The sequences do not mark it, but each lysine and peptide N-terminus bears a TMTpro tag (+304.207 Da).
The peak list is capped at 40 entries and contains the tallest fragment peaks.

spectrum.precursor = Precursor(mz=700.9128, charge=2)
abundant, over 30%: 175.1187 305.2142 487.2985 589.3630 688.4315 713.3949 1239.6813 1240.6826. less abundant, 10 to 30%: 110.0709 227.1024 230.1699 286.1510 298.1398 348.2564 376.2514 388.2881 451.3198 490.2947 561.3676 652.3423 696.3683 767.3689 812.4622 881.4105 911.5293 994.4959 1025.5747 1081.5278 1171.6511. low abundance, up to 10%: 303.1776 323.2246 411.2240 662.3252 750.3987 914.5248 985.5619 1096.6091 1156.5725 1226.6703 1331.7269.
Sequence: ANVVPEALQR, 0.99
PTMs: only the fixed ones | Calculated monoisotopic mass: 1399.8108 Da | Precursor mass error: +0.2 ppm | Protein: [F-actin]-monooxygenase MICAL1 (Mical1, Q8VDP3) | Organism: Mus musculus | Neutral mass: 1399.811 Da | Order taken from the database: P5-E6
Labelled peaks: 175.1187 y1+, 227.1024 internal-PE, 286.1510 y2-NH3+, 298.1398 internal-PEA, 303.1776 y2+, 305.2142 tag ion, 348.2564 a1+, 376.2514 b1+, 411.2240 internal-PEAL, 487.2985 y4+, 490.2947 b2+, 561.3676 a3+, 589.3630 b3+, 688.4315 b4+, 696.3683 y6-NH3+, 713.3949 y6+, 812.4622 y7+, 911.5293 y8+, 914.5248 b6+, 985.5619 b7+, 1025.5747 y9+

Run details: Sample species: Mus musculus. Recorded for this sample: strain: C57BL/6J; genotype: wild type; mixed in run: ages 6, 15, 24 and 30 months. The peptides come from proteins digested with trypsin. Measured on Orbitrap Fusion Lumos.